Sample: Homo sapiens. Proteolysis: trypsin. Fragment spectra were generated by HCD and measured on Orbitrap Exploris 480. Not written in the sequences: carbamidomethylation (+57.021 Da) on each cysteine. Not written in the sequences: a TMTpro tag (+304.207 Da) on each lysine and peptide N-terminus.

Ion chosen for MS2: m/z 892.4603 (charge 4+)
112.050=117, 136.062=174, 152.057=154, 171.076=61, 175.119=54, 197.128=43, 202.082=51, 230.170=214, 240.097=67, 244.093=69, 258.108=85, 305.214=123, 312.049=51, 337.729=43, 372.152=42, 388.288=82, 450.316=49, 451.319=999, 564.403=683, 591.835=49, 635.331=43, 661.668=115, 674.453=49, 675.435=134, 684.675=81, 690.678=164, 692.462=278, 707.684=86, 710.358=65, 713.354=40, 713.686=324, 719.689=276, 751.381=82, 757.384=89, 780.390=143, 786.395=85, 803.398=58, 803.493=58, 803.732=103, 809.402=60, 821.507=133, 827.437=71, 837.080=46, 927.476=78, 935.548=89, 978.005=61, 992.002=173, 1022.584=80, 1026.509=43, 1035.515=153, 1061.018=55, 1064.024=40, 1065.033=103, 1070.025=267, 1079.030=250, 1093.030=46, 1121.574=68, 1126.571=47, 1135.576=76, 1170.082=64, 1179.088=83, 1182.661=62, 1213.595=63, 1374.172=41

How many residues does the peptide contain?
24 residues in total.

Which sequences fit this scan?
- SKNEDRGEEEAESSISSTSNEQLK, probability 99%

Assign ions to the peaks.
451.319 -> y1, 564.403 -> y2, 692.462 -> y3, 719.689 -> b14+++, 1070.025 -> b14-H2O++, 1079.030 -> b14++, 992.002 -> b12++, 690.678 -> b13+++, 1035.515 -> b13++, 675.435 -> y3-NH3, 821.507 -> y4, 305.214 -> tag ion, 661.668 -> b12+++, 757.384 -> b15+++, 935.548 -> y5, 786.395 -> b16+++, 258.108 -> int(EQ), 1179.088 -> b16++, 1022.584 -> y6, 927.476 -> b11++, 1135.576 -> b15++, 827.437 -> b9++, 244.093 -> int(NE), 240.097 -> int(EQ-H2O), 1170.082 -> b16-H2O++, 1213.595 -> b17-H2O++, 1182.661 -> b5, 803.493 -> y4-H2O, 202.082 -> int(SN), 591.835 -> b5++, 674.453 -> y3-H2O, 1126.571 -> b15-H2O++, 1026.509 -> b13-H2O++, 372.152 -> int(NEQ)

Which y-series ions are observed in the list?
y1, y2, y3, y4, y5 and y6.

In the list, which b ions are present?
b5, b9, b11, b12, b13, b14, b15 and b16.